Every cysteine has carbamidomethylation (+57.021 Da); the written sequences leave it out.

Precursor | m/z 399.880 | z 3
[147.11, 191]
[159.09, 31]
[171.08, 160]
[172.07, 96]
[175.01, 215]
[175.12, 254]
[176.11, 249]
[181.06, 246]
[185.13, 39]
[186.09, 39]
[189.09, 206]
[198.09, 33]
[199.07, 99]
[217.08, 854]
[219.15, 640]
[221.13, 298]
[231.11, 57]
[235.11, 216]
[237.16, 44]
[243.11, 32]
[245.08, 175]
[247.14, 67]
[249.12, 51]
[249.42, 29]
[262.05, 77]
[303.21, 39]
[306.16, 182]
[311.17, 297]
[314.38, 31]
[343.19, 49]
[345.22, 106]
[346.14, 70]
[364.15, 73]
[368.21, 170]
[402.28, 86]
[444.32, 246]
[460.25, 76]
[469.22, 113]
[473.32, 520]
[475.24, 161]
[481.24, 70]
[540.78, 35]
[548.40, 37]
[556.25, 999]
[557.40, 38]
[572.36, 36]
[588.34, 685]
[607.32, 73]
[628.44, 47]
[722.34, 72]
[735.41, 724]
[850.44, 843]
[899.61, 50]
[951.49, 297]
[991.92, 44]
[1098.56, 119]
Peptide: VFTDFDAVRK
Confidence: very strong
Modifications: none
Calculated monoisotopic mass: 1196.6190 Da
Intensity explained: 57%
Bonds covered: 9 of 9
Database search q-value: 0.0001
Species: Caenorhabditis elegans
Measured neutral mass: 1196.618 Da
Stretches of unproven order: none
Peak labels: 147.11 = y1; 303.21 = y2; 402.28 = y3; 473.32 = y4; 237.16 = y4^2; 588.34 = y5; 735.41 = y6; 368.21 = y6^2; 850.44 = y7; 951.49 = y8; 1098.56 = y9; 247.14 = b2; 540.78 = y9-H2O^2; 219.15 = a2; 189.09 = internal-TD-CO; 199.07 = internal-TD-H2O; 217.08 = internal-TD; 221.13 = internal-FT-CO; 231.11 = internal-FT-H2O; 249.12 = internal-FT; 346.14 = internal-FTD-H2O; 364.15 = internal-FTD

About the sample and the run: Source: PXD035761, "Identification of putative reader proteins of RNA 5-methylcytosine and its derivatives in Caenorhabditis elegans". Sampled organism(s): Caenorhabditis elegans. Recorded for this sample: material: whole worm lysate, RNA bait pulldown; time: gravid adult; medium: NGM plates with E. coli HB101. The protein sample was treated with trypsin for digestion. Instrument used: Q Exactive. Peaks come from MaxQuant's processed lists, in which most multiply charged fragments are given as 1+.